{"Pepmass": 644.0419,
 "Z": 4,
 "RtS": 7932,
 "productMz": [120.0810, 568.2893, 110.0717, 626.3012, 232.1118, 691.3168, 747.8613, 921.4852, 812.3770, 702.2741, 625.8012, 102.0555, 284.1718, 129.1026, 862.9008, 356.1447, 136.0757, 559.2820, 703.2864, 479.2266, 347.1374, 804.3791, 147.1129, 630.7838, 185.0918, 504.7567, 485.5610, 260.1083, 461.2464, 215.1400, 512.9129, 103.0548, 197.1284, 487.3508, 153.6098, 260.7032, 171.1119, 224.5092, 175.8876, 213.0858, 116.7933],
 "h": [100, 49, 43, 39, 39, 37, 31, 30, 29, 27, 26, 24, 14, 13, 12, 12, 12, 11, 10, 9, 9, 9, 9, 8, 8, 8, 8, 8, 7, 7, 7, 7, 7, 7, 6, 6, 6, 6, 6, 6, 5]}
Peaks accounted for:
ion	m/z
F immonium	120.08
y8++	568.29
H immonium	110.07
y9++ isotope	626.30
a2	232.11
y10++	691.32
y11++	747.86
y12++	812.38
b6	702.27
y9++	625.80
E immonium	102.06
y2	284.17
y1-H2O	129.10
y13++	862.90
internal PEE	356.14
Y immonium	136.08
y8-H2O++	559.28
b3	347.14
y1	147.11
internal SP	185.09
b2	260.11
Putative IDs:
1. C(cam)VSPEEFTEIMN(deam)QREQFYHK, strong
2. C(cam)VSPEEFTEIMNQREQ(deam)FYHK, very weak
3. C(cam)VSPEEFTEIMNQ(deam)REQFYHK, very weak
Matched intensity: 77%; Backbone bonds with an ion: 11 of 19; Measured neutral mass: 2572.138 Da; Residues whose order the peaks leave open: C1-V2, P4-E6, Q13-Y18

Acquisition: Source organism: Homo sapiens. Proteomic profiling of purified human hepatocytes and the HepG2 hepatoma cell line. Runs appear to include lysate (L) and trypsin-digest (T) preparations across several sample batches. Proteolysis: trypsin. Spectra were acquired by HCD fragmentation.